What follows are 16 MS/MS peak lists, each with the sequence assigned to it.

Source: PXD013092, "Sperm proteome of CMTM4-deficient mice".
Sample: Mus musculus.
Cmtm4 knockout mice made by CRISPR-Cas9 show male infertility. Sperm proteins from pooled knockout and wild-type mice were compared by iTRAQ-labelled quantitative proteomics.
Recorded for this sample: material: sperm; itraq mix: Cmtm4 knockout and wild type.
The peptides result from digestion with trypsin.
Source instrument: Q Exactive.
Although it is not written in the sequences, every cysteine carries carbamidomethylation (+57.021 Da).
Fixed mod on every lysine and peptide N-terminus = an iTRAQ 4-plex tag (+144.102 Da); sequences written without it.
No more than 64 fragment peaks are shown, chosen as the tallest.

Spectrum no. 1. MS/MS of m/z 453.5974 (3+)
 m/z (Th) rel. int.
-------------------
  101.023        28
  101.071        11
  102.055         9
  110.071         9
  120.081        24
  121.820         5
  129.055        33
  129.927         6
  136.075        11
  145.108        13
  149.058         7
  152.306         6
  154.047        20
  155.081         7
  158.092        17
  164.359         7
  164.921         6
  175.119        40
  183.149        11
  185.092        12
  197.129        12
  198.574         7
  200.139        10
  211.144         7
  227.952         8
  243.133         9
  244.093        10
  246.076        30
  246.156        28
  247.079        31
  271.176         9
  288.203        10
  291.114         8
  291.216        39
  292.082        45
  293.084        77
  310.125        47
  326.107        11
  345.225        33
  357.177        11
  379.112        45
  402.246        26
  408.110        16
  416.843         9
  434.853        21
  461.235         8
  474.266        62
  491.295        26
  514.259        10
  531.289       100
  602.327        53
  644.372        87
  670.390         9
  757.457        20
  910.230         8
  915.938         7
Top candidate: ELSQLLNEIR
Assignment confidence: firm
Modifications: only the fixed ones
Elemental formula: C56[13C]3H103N16[15N]O19
Bonds covered: 6 of 9
Observed mass: 1357.770 Da
Peak identities:
  101.071 imm(Q)
  102.055 imm(E)
  145.108 cleaved tag
  158.092 y1-NH3
  175.119 y1
  246.156 a1
  271.176 y2-NH3
  288.203 y2
  357.177 internal LNE
  474.266 b3
  514.259 y4-NH3
  531.289 y4
  602.327 b4
  644.372 y5
  757.457 y6

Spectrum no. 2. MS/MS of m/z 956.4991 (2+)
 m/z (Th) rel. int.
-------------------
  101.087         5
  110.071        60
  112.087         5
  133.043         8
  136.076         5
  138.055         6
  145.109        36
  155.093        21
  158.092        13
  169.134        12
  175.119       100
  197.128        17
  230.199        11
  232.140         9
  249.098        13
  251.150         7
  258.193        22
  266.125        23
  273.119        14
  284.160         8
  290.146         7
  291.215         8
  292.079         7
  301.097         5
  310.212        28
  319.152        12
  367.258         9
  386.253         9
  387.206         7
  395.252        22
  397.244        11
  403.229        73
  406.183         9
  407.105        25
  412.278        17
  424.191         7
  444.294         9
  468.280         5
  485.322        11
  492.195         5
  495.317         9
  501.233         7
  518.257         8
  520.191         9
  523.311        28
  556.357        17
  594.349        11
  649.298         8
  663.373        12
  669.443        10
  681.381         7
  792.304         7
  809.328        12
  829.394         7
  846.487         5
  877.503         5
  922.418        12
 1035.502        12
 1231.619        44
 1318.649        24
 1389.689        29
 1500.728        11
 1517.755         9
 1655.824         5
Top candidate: LHQASPVLICMDIDR
Assignment confidence: firm
Modifications: only the fixed ones
Elemental formula: C79[13C]3H138N23[15N]O24S2
Bonds covered: 13 of 14
Observed mass: 1910.984 Da
Peak identities:
  110.071 imm(H)
  112.087 imm(R-NH3)
  133.043 imm(C(cam))
  145.109 cleaved tag
  158.092 y1-NH3
  169.134 internal PV-CO
  175.119 y1
  197.128 internal PV
  230.199 a1
  258.193 b1
  266.125 internal HQ
  273.119 y2-NH3
  284.160 internal SPV
  290.146 y2
  292.079 internal CM
  310.212 internal PVL
  367.258 a2
  387.206 internal LIC
  395.252 b2
  397.244 internal SPVL
  403.229 y3
  407.105 internal CMD
  424.191 internal HQAS
  495.317 a3
  501.233 y4-NH3
  518.257 y4
  520.191 internal ICMD
  523.311 b3
  594.349 b4
  649.298 y5
  663.373 b5-H2O
  681.381 b5
  792.304 y6-NH3
  809.328 y6
  877.503 b7
  922.418 y7
  1035.502 y8
  1231.619 y10
  1318.649 y11
  1389.689 y12
  1500.728 y13-NH3
  1517.755 y13

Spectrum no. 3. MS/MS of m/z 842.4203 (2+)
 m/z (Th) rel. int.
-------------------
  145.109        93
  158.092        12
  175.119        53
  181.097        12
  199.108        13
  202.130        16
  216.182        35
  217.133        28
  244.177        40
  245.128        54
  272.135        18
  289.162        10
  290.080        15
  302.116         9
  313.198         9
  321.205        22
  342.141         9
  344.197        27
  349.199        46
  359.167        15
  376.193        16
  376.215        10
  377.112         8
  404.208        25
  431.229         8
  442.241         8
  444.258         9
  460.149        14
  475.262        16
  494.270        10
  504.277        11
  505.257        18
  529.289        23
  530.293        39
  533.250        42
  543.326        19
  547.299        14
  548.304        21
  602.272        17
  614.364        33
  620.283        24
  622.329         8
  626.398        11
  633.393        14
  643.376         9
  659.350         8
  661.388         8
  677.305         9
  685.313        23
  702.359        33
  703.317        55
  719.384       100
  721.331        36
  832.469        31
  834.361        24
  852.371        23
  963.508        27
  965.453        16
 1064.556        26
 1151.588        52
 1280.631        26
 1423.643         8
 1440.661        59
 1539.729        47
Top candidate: VCESTMLPFVSNR
Assignment confidence: firm
Modifications: only the fixed ones
Elemental formula: C69[13C]3H118N19[15N]O22S2
Bonds covered: 12 of 12
Observed mass: 1682.826 Da
Peak identities:
  145.109 cleaved tag
  158.092 y1-NH3
  175.119 y1
  216.182 a1
  217.133 internal PF-CO
  244.177 b1
  245.128 internal PF
  272.135 y2-NH3
  289.162 y2
  290.080 internal CE
  344.197 internal PFV
  359.167 y3-NH3
  376.193 y3
  376.215 a2
  377.112 internal CES
  404.208 b2
  431.229 internal PFVS
  475.262 y4
  505.257 a3
  533.250 b3
  602.272 b4-H2O
  620.283 b4
  622.329 y5
  702.359 y6-NH3
  703.317 b5-H2O
  719.384 y6
  721.331 b5
  832.469 y7
  834.361 b6-H2O
  852.371 b6
  963.508 y8
  965.453 b7
  1064.556 y9
  1151.588 y10
  1280.631 y11
  1423.643 y12-NH3
  1440.661 y12

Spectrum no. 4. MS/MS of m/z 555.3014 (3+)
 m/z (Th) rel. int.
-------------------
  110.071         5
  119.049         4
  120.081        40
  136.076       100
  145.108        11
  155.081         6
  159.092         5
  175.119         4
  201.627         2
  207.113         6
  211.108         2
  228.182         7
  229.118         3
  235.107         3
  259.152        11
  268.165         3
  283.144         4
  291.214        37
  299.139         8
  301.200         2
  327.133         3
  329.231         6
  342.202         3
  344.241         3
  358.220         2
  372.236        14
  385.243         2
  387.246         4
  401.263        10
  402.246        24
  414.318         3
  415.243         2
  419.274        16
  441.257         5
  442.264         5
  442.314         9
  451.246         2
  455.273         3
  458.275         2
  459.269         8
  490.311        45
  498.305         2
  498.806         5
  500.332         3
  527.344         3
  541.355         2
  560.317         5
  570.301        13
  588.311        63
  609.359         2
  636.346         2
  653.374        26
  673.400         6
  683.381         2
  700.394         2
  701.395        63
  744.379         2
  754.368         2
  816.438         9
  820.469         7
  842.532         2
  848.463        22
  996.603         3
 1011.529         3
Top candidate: NISELFYYAQK
Assignment confidence: firm
Modifications: only the fixed ones
Elemental formula: C73[13C]6H118N16[15N]2O21
Bonds covered: 10 of 10
Observed mass: 1662.882 Da
Peak identities:
  120.081 imm(F)
  136.076 imm(Y)
  145.108 cleaved tag
  201.627 y2-NH3++
  207.113 internal YA-CO
  235.107 internal YA
  259.152 b1
  291.214 y1
  299.139 internal YY-CO
  327.133 internal YY
  344.241 a2
  372.236 b2
  401.263 y2-H2O
  402.246 y2-NH3
  419.274 y2
  441.257 b3-H2O
  459.269 b3
  490.311 y3
  560.317 a4
  570.301 b4-H2O
  588.311 b4
  636.346 y4-NH3
  653.374 y4
  673.400 a5
  683.381 b5-H2O
  701.395 b5
  816.438 y5
  820.469 a6
  848.463 b6
  1011.529 b7

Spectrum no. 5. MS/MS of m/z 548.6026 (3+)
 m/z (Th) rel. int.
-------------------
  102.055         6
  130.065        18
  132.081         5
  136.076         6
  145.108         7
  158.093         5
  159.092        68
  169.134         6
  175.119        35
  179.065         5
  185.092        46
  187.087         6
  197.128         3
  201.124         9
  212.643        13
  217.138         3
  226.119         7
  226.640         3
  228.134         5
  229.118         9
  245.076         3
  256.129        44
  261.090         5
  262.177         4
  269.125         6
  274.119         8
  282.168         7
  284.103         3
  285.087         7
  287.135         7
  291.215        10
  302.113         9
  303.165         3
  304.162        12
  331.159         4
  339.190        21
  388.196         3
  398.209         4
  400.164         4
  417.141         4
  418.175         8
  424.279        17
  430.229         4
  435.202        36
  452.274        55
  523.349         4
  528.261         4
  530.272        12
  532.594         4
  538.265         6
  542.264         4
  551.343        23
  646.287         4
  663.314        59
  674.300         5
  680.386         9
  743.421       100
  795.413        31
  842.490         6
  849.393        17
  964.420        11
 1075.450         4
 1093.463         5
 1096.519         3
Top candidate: HGIVEDWDLMER
Assignment confidence: firm
Modifications: only the fixed ones
Elemental formula: C69[13C]3H110N19[15N]O22S
Bonds covered: 11 of 11
Observed mass: 1642.786 Da
Peak identities:
  102.055 imm(E)
  145.108 cleaved tag
  158.093 y1-NH3
  159.092 imm(W)
  175.119 y1
  201.124 internal VE-CO
  226.640 b3++
  229.118 internal VE
  245.076 internal ED
  261.090 internal ME
  274.119 internal DW-CO
  282.168 b1
  287.135 y2-NH3
  302.113 internal DW
  304.162 y2
  339.190 b2
  398.209 b6++
  417.141 internal DWD
  418.175 y3-NH3
  424.279 a3
  435.202 y3
  452.274 b3
  523.349 a4
  530.272 y4-H2O
  551.343 b4
  646.287 y5-NH3
  663.314 y5
  680.386 b5
  795.413 b6
  849.393 y6
  964.420 y7
  1075.450 y8-H2O
  1093.463 y8
  1096.519 b8

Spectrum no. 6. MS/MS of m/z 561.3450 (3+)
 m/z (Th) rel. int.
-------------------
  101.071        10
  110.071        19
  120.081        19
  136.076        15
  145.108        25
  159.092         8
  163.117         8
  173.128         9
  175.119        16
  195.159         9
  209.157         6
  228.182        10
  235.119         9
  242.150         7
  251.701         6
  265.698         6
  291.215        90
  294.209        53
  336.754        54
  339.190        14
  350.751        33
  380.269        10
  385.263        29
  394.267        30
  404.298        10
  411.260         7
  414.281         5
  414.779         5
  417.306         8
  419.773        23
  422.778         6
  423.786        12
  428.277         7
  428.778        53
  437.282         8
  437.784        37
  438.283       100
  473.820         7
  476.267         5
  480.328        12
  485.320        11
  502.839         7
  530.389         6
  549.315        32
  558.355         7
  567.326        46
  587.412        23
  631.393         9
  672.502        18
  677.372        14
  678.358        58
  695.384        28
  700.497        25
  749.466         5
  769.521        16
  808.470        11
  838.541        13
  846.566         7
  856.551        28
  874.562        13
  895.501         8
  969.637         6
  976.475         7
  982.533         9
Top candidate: KLGISSLQEFK
Assignment confidence: firm
Modifications: only the fixed ones
Elemental formula: C69[13C]9H132N17[15N]3O20
Bonds covered: 10 of 10
Observed mass: 1681.013 Da
Peak identities:
  101.071 imm(Q)
  120.081 imm(F)
  145.108 cleaved tag
  209.157 b1++
  242.150 internal LQ
  265.698 b2++
  291.215 y1
  294.209 b3++
  339.190 y4-H2O++
  350.751 b4++
  385.263 b5-H2O++
  394.267 b5++
  417.306 b1
  428.778 b6-H2O++
  437.784 b6++
  438.283 y2
  485.320 b7-H2O++
  530.389 b2
  549.315 y3-H2O
  558.355 b8++
  567.326 y3
  587.412 b3
  672.502 a4
  677.372 y4-H2O
  678.358 y4-NH3
  695.384 y4
  700.497 b4
  769.521 b5-H2O
  808.470 y5
  846.566 a6
  856.551 b6-H2O
  874.562 b6
  895.501 y6
  969.637 b7-H2O
  982.533 y7

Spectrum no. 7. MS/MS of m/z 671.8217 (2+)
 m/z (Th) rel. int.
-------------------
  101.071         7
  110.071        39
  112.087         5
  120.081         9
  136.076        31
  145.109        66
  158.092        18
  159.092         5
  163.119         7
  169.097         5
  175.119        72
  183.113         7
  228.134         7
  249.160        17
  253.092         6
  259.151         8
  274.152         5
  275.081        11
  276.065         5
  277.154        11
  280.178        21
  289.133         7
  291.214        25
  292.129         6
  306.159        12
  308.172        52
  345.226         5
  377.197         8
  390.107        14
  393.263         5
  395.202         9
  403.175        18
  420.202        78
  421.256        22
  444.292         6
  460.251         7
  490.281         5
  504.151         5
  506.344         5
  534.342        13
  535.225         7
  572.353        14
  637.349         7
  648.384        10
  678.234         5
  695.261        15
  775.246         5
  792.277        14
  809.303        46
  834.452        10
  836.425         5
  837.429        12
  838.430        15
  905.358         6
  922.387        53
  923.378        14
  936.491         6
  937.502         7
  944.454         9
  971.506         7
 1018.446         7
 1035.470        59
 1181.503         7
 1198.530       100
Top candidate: YLLNCDNMR
Assignment confidence: firm
Modifications: only the fixed ones
Elemental formula: C53[13C]3H91N16[15N]O17S2
Bonds covered: 8 of 8
Observed mass: 1341.629 Da
Peak identities:
  112.087 imm(R-NH3)
  136.076 imm(Y)
  145.109 cleaved tag
  158.092 y1-NH3
  175.119 y1
  228.134 internal LN
  275.081 internal NC
  276.065 internal CD
  280.178 a1
  289.133 y2-NH3
  306.159 y2
  308.172 b1
  390.107 internal NCD
  393.263 a2
  403.175 y3-NH3
  420.202 y3
  421.256 b2
  504.151 internal NCDN
  506.344 a3
  534.342 b3
  535.225 y4
  648.384 b4
  678.234 y5-NH3
  695.261 y5
  792.277 y6-NH3
  809.303 y6
  905.358 y7-NH3
  922.387 y7
  1018.446 y8-NH3
  1035.470 y8

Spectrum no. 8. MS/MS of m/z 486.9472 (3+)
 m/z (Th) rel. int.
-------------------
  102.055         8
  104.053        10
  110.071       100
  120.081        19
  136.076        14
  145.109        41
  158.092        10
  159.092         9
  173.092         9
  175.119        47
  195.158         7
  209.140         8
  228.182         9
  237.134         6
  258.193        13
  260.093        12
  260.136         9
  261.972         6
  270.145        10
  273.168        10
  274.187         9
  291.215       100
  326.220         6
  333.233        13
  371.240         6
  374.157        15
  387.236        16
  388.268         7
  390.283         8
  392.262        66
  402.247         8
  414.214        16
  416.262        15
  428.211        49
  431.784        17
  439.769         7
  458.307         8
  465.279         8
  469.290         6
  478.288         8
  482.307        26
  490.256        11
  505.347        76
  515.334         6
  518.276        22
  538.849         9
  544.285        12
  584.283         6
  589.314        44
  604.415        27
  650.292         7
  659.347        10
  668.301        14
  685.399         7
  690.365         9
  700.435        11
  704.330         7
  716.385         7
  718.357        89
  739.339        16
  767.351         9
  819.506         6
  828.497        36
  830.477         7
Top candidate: IEMAEHVLTK
Assignment confidence: firm
Modifications: only the fixed ones
Elemental formula: C59[13C]6H111N15[15N]2O18S
Bonds covered: 9 of 9
Observed mass: 1457.820 Da
Peak identities:
  102.055 imm(E)
  104.053 imm(M)
  110.071 imm(H)
  145.109 cleaved tag
  209.140 internal HV-CO
  237.134 internal HV
  258.193 b1
  274.187 y1-NH3
  291.215 y1
  371.240 y5++
  387.236 b2
  392.262 y2
  428.211 b6++
  505.347 y3
  518.276 b3
  589.314 b4
  604.415 y4
  690.365 a5
  718.357 b5

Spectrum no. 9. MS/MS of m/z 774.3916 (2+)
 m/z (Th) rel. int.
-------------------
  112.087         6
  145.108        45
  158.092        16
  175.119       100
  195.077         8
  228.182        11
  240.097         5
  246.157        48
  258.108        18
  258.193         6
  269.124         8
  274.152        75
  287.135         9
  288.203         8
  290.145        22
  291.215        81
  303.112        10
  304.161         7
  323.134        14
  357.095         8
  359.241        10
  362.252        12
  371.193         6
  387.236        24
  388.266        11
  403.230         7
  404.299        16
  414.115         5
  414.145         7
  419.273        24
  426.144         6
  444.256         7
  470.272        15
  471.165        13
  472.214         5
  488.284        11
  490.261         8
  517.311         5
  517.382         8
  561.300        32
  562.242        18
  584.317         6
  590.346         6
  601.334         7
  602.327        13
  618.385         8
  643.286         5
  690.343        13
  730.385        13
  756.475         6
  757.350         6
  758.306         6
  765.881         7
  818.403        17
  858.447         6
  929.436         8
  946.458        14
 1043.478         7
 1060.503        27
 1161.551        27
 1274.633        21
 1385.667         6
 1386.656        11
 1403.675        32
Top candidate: ELTNQQEASVER
Assignment confidence: firm
Modifications: only the fixed ones
Elemental formula: C60[13C]3H106N19[15N]O25
Bonds covered: 11 of 11
Observed mass: 1546.769 Da
Peak identities:
  112.087 imm(R-NH3)
  145.108 cleaved tag
  158.092 y1-NH3
  175.119 y1
  240.097 internal QE-H2O
  246.157 a1
  258.108 internal QE
  274.152 b1
  287.135 y2-NH3
  304.161 y2
  359.241 a2
  387.236 b2
  403.230 y3
  470.272 b3-H2O
  472.214 internal TNQQ
  488.284 b3
  490.261 y4
  561.300 y5
  584.317 b4-H2O
  602.327 b4
  690.343 y6
  730.385 b5
  765.881 parent-NH3++
  818.403 y7
  858.447 b6
  929.436 y8-NH3
  946.458 y8
  1043.478 y9-NH3
  1060.503 y9
  1161.551 y10
  1274.633 y11

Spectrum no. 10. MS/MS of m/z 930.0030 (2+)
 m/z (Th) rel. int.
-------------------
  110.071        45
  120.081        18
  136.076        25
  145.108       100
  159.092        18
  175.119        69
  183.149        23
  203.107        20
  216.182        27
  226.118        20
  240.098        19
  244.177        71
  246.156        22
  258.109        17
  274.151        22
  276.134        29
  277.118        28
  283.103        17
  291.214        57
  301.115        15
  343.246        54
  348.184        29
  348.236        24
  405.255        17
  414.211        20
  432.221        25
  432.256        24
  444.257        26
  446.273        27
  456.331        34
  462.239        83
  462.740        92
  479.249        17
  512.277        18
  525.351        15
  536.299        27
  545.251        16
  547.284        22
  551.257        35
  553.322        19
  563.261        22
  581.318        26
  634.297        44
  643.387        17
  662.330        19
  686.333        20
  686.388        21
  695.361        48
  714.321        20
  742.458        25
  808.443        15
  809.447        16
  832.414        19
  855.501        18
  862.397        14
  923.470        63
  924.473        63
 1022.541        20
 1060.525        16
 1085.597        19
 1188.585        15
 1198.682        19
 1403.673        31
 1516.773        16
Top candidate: VVLSQQEQEVESALR
Assignment confidence: firm
Modifications: only the fixed ones
Elemental formula: C76[13C]3H135N22[15N]O28
Bonds covered: 7 of 14
Observed mass: 1857.991 Da
Peak identities:
  145.108 cleaved tag
  175.119 y1
  216.182 a1
  244.177 b1
  343.246 b2
  446.273 y4
  456.331 b3
  525.351 b4-H2O
  1060.525 y9
  1188.585 y10
  1403.673 y12
  1516.773 y13

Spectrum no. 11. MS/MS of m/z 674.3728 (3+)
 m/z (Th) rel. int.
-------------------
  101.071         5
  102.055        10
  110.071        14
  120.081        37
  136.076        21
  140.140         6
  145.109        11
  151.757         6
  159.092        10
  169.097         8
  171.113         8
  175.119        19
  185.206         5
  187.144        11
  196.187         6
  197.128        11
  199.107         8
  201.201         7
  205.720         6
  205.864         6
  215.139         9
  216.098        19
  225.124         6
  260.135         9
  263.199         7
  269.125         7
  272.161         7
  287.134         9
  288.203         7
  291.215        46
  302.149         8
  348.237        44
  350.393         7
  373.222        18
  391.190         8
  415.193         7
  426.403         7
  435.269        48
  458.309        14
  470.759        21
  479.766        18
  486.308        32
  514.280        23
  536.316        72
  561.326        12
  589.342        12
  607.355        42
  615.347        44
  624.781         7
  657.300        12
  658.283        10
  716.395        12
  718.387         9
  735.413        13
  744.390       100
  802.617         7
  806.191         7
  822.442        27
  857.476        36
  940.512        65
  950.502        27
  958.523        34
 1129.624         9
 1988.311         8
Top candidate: DLLEELTLGASQATSGK
Assignment confidence: firm
Modifications: only the fixed ones
Elemental formula: C81[13C]6H149N21[15N]2O31
Bonds covered: 15 of 16
Observed mass: 2020.097 Da
Peak identities:
  101.071 imm(Q)
  102.055 imm(E)
  145.109 cleaved tag
  171.113 internal LG
  187.144 internal LT-CO
  197.128 internal LT-H2O
  215.139 internal LT
  216.098 internal SQ
  260.135 b1
  269.125 internal ASQ-H2O
  272.161 internal TLG
  287.134 internal ASQ
  291.215 y1
  348.237 y2
  373.222 b2
  435.269 y3
  458.309 a3
  486.308 b3
  536.316 y4
  589.342 y5-H2O
  607.355 y5
  615.347 b4
  716.395 a5
  718.387 y6-NH3
  735.413 y6
  744.390 b5
  822.442 y7
  857.476 b6
  940.512 b7-H2O
  950.502 y9
  958.523 b7

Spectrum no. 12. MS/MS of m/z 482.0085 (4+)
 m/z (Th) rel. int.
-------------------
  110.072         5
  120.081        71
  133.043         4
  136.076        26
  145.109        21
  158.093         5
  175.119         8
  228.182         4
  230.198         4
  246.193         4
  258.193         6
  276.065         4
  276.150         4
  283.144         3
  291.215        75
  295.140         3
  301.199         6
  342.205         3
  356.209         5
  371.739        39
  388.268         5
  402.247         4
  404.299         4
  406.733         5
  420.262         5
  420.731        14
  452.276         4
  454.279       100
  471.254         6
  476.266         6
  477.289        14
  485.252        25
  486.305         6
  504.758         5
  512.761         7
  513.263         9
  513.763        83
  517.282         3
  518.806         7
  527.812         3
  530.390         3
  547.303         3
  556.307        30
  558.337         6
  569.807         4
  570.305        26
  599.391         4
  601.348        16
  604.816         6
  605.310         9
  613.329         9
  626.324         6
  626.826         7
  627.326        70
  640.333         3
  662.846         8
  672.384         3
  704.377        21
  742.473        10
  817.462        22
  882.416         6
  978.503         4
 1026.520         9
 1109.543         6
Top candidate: MYKEEGLNAFYK
Assignment confidence: firm
Modifications: only the fixed ones
Elemental formula: C81[13C]9H137N18[15N]3O23S
Bonds covered: 10 of 11
Observed mass: 1924.005 Da
Peak identities:
  120.081 imm(F)
  136.076 imm(Y)
  145.109 cleaved tag
  276.150 b1
  291.215 y1
  356.209 b3++
  402.247 internal KE
  420.731 b4++
  454.279 y2
  485.252 b5++
  504.758 b6-H2O++
  513.763 b6++
  570.305 b7++
  601.348 y3
  627.326 b8++
  662.846 b9++
  672.384 y4
  1026.520 b6

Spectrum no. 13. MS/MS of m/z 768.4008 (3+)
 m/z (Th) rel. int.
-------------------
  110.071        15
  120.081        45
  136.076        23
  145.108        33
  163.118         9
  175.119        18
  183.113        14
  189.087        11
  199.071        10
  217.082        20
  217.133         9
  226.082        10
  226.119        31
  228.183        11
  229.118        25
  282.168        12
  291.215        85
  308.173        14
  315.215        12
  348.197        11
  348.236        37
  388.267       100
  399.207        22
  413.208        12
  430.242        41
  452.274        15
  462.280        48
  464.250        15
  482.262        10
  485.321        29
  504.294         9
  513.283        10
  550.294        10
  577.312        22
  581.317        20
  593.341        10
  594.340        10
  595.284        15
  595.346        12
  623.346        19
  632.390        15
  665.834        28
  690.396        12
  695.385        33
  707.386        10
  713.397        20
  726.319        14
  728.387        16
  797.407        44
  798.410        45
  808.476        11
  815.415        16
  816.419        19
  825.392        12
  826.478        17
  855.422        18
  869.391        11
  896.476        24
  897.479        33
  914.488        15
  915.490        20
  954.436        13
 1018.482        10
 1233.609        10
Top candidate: HMPIPQVPQIYPEEVPER
Assignment confidence: good
Modifications: only the fixed ones
Elemental formula: C102[13C]3H163N26[15N]O29S
Bonds covered: 8 of 17
Observed mass: 2302.181 Da
Peak identities:
  110.071 imm(H)
  136.076 imm(Y)
  145.108 cleaved tag
  175.119 y1
  282.168 b1
  413.208 b2
  482.262 a3
  623.346 b4
  728.387 y12++
  855.422 y7
  897.479 y15++
  1018.482 y8

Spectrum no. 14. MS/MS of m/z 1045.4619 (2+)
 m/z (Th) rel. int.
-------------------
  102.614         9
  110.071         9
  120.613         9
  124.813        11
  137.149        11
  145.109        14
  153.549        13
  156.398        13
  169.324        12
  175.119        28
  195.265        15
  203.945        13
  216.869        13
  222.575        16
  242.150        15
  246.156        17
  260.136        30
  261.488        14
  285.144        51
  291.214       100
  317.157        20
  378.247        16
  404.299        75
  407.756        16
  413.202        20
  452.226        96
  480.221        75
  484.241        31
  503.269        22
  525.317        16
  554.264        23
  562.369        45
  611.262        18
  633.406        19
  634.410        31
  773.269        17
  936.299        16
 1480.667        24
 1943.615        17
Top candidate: DGYMPSQYNSQNWEAR
Assignment confidence: good
Modifications: only the fixed ones
Elemental formula: C87[13C]3H128N25[15N]O30S
Bonds covered: 6 of 15
Observed mass: 2088.909 Da
Peak identities:
  145.109 cleaved tag
  175.119 y1
  246.156 y2
  260.136 b1
  317.157 b2
  452.226 a3
  480.221 b3
  611.262 b4

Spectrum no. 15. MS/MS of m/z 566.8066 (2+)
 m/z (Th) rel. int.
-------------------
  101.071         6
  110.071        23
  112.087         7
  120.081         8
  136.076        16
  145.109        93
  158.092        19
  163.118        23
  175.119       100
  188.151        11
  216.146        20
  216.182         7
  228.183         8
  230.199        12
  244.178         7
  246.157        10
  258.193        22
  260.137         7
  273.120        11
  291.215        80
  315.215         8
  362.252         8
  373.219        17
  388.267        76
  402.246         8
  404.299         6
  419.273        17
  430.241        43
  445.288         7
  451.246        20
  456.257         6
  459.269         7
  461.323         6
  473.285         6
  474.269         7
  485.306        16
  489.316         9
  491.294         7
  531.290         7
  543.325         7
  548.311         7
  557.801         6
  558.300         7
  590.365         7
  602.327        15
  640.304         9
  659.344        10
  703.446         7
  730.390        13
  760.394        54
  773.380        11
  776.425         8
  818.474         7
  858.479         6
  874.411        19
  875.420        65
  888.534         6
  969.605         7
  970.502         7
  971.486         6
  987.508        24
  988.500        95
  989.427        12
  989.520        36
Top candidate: IDTQQLDR
Assignment confidence: firm
Modifications: only the fixed ones
Elemental formula: C44[13C]3H81N14[15N]O17
Bonds covered: 6 of 7
Observed mass: 1131.599 Da
Peak identities:
  101.071 imm(Q)
  112.087 imm(R-NH3)
  145.109 cleaved tag
  158.092 y1-NH3
  175.119 y1
  230.199 a1
  258.193 b1
  273.120 y2-NH3
  373.219 b2
  456.257 b3-H2O
  474.269 b3
  531.290 y4
  557.801 parent-H2O++
  558.300 parent-NH3++
  602.327 b4
  659.344 y5
  730.390 b5
  760.394 y6
  875.420 y7

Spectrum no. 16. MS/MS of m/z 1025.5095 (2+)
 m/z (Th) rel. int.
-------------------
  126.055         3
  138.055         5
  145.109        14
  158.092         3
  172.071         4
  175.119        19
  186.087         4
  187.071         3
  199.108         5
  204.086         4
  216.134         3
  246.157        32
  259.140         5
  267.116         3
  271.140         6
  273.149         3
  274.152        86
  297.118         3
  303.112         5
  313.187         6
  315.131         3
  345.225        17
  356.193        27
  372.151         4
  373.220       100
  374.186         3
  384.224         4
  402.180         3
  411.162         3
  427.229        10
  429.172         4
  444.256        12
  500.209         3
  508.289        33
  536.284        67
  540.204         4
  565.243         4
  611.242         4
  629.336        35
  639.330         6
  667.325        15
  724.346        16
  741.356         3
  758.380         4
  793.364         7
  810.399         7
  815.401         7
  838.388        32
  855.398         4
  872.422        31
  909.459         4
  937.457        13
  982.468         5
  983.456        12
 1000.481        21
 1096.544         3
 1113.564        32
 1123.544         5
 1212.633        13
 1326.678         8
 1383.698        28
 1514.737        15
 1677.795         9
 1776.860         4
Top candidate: EVYMGNVIQGGEGQAPTR
Assignment confidence: firm
Modifications: only the fixed ones
Elemental formula: C84[13C]3H140N25[15N]O29S
Bonds covered: 15 of 17
Observed mass: 2049.004 Da
Peak identities:
  145.109 cleaved tag
  158.092 y1-NH3
  172.071 internal GN
  175.119 y1
  186.087 internal QG
  187.071 internal GE
  199.108 internal PT
  246.157 a1
  259.140 y2-NH3
  271.140 internal GNV
  274.152 b1
  297.118 internal EGQ-H2O
  303.112 internal MGN
  315.131 internal EGQ
  345.225 a2
  356.193 y3-NH3
  372.151 internal QGGE
  373.220 b2
  384.224 internal GNVI
  402.180 internal MGNV
  427.229 y4-NH3
  444.256 y4
  508.289 a3
  536.284 b3
  629.336 y6
  639.330 a4
  667.325 b4
  724.346 b5
  741.356 y7-NH3
  758.380 y7
  810.399 a6
  815.401 y8
  838.388 b6
  855.398 y9-NH3
  872.422 y9
  909.459 a7
  937.457 b7
  982.468 y10-H2O
  983.456 y10-NH3
  1000.481 y10
  1096.544 y11-NH3
  1113.564 y11
  1212.633 y12
  1326.678 y13
  1383.698 y14
  1514.737 y15
  1677.795 b15
  1776.860 y17